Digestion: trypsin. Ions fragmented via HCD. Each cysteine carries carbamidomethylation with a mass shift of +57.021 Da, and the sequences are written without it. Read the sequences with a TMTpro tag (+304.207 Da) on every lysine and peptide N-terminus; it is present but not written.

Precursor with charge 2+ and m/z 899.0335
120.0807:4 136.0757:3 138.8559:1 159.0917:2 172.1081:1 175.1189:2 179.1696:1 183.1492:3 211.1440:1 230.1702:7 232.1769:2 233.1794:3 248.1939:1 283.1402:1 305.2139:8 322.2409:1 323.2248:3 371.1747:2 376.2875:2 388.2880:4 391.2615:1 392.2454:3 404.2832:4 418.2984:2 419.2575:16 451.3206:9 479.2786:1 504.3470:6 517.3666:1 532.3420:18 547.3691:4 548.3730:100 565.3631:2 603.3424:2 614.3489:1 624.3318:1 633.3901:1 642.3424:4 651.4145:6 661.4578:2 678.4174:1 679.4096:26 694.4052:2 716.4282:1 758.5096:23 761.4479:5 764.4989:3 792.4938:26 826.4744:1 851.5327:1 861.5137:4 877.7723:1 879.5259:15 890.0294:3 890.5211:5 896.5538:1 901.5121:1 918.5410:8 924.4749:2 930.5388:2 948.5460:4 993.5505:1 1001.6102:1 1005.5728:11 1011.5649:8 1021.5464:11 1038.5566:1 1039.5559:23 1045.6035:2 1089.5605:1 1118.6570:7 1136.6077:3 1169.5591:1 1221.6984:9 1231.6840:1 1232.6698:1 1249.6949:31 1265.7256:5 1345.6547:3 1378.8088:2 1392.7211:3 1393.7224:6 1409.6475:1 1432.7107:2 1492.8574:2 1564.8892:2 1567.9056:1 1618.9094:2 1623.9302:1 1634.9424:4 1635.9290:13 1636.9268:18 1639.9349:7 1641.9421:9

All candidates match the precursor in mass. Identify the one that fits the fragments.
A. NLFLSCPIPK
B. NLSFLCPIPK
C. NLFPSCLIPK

A.

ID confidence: 99%
Annotation: 120.0807 = F immonium | 183.1492 = int. PI-CO | 211.1440 = int. PI | 305.2139 = cleaved tag | 371.1747 = int. CPI | 391.2615 = a1 | 419.2575 = b1 | 451.3206 = y1 | 504.3470 = a2 | 532.3420 = b2 | 548.3730 = y2 | 651.4145 = a3 | 661.4578 = y3 | 679.4096 = b3 | 758.5096 = y4 | 764.4989 = a4 | 792.4938 = b4 | 851.5327 = a5 | 861.5137 = b5-H2O | 879.5259 = b5 | 890.0294 = prec-H2O 2+ | 890.5211 = prec-NH3 2+ | 901.5121 = y5-NH3 | 918.5410 = y5 | 1005.5728 = y6 | 1011.5649 = a6 | 1021.5464 = b6-H2O | 1039.5559 = b6 | 1118.6570 = y7 | 1136.6077 = b7 | 1221.6984 = a8 | 1231.6840 = b8-H2O | 1232.6698 = b8-NH3 | 1249.6949 = b8 | 1265.7256 = y8 | 1378.8088 = y9